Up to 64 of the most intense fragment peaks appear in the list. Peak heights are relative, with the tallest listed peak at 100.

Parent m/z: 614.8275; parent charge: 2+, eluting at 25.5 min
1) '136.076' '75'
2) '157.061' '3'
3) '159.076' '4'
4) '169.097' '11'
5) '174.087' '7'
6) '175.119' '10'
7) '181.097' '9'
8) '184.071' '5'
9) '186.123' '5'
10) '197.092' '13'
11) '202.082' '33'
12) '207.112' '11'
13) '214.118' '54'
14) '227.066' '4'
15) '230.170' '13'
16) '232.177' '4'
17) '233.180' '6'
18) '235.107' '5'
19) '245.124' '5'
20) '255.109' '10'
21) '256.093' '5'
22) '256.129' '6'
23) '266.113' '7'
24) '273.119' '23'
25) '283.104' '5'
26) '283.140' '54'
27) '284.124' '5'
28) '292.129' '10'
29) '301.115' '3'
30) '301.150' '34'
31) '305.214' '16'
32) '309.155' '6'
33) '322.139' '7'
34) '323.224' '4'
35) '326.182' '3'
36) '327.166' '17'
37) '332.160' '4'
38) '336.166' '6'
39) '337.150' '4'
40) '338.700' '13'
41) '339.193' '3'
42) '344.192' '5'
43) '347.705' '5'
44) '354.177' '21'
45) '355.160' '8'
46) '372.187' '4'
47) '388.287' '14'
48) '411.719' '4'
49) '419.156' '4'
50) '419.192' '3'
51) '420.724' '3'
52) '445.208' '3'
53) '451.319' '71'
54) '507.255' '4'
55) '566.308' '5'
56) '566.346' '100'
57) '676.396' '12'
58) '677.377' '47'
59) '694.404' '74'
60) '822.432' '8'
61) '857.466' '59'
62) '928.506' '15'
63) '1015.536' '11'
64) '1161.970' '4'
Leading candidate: VNSAYQDK(tmtpro), almost certain
Modifications: a TMTpro tag on K8
Molecular formula: C47[13C]7H86N12[15N]2O18
Error: -1.3 ppm
Explained intensity: 80%
Bonds covered: 6 of 7
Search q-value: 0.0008
Protein match: Aggrecan core protein (ACAN, P16112)
Residues the ladder does not order: V1-N2
Peak assignments: 566.346 = y2, 136.076 = Y immonium, 694.404 = y3, 451.319 = y1, 857.466 = y4, 214.118 = b2, 283.140 = b3-H2O, 677.377 = y3-NH3, 301.150 = b3, 202.082 = int. NS, 273.119 = int. NSA, 354.177 = b4-H2O, 305.214 = intact tag, 928.506 = y5, 197.092 = b2-NH3, 676.396 = y3-H2O, 207.112 = int. AY-CO, 1015.536 = y6, 255.109 = int. NSA-H2O, 292.129 = int. YQ, 355.160 = b4-NH3, 322.139 = int. SAY, 174.087 = int. NS-CO, 186.123 = a2, 235.107 = int. AY, 184.071 = int. NS-H2O, 344.192 = a4, 284.124 = b3-NH3, 159.076 = int. SA, 372.187 = b4, 420.724 = y4-NH3 2+

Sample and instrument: Species sampled: Homo sapiens. Digestion was done with trypsin. Instrument used: Orbitrap Exploris 480. Fragmentation used: HCD.